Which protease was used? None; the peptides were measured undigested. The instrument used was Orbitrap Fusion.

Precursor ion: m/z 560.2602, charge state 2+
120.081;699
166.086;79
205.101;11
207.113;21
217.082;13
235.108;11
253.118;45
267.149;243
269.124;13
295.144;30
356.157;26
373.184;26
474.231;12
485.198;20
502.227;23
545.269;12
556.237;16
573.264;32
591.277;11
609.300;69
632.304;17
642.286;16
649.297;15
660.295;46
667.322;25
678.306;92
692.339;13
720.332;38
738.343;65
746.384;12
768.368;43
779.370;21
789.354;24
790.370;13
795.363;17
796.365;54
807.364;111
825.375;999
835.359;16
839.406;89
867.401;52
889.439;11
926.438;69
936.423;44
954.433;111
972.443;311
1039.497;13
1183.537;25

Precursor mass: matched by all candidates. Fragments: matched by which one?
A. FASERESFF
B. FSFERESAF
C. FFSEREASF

Answer: C

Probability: 0.99
Fragment annotation:
| m/z | ion |
|---|---|
| 120.081 | imm(F) |
| 166.086 | y1 |
| 217.082 | internal-SE |
| 235.108 | y2-H2O |
| 253.118 | y2 |
| 267.149 | a2 |
| 295.144 | b2 |
| 373.184 | internal-SER |
| 502.227 | internal-SERE |
| 609.300 | y5 |
| 667.322 | b5 |
| 720.332 | y6-H2O |
| 738.343 | y6 |
| 768.368 | a6 |
| 796.365 | b6 |
| 807.364 | y7-H2O |
| 825.375 | y7 |
| 839.406 | a7 |
| 867.401 | b7 |
| 926.438 | a8 |
| 936.423 | b8-H2O |
| 954.433 | b8 |
| 972.443 | y8 |